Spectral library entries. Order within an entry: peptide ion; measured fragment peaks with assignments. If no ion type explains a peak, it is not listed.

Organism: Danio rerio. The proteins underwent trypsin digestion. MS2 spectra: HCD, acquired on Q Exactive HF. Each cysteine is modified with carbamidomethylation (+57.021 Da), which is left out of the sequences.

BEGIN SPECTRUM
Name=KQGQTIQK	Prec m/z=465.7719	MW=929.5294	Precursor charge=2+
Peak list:
129.103   79 "y1-H2O"
130.087   28 "y1-NH3"
147.113   100 "y1"
239.149   5 "b2-H2O"
240.133   9 "b2-NH3"
257.160   9 "b2"
258.144   6 "y2-NH3"
275.171   8 "y2"
388.252   3 "y3"
457.260   15 "prec-NH3 2+"
543.286   4 "b5"
656.370   9 "b6"
674.384   22 "y6"
767.404   3 "b7-NH3"
784.430   6 "b7"
785.418   12 "y7-NH3"
802.448   12 "y7"
END SPECTRUM
P(correct): 99%